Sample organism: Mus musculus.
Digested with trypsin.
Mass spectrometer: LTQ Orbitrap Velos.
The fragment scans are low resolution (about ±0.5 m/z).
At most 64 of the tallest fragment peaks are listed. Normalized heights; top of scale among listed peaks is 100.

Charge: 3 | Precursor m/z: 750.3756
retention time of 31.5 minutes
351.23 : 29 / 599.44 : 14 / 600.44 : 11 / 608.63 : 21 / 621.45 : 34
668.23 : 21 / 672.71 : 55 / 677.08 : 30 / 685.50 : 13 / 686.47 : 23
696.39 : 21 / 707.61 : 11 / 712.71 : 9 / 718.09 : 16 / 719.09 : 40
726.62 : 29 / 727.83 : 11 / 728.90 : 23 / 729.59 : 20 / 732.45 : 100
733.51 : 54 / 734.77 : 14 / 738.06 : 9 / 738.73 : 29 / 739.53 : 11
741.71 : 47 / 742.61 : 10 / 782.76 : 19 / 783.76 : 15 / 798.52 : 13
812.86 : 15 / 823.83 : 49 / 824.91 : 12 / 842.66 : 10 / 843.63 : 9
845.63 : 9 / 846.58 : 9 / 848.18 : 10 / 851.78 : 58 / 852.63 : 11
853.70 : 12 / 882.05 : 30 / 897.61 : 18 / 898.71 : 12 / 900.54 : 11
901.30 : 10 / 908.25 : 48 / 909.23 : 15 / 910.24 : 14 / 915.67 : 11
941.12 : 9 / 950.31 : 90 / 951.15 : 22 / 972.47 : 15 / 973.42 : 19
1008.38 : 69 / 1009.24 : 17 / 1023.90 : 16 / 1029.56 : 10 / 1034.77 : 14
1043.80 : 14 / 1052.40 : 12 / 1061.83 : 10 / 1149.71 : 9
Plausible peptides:
- YAAELHLVHWNTKYGDFGK (prob. 99%)
Chemical formula: C106H149N27O28; Monoisotopic mass: 2248.1065 Da; Error: -0.7 ppm; Share of listed intensity explained: 40%; Cleavages seen: 13 of 18; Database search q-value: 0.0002; Organism: Mus musculus; Precursor neutral mass: 2248.105 Da; Residues the ladder does not order: N11-K13, Y14-D16, F17-G18
Assigned peaks:
- y3, 351.23
- y10++, 608.63
- y17+++, 672.71
- y11++, 677.08
- b6, 685.50
- y6, 686.47
- y12++, 726.62
- b13++ or y13++, 782.76
- b7, 798.52
- y14++, 851.78
- b8, 897.61
- b8 iso1, 898.71
- y15++, 908.25
- b16++, 950.31
- y16++, 972.47
- y17++, 1008.38
- y9, 1029.56
- y18++, 1043.80
- b18++, 1052.40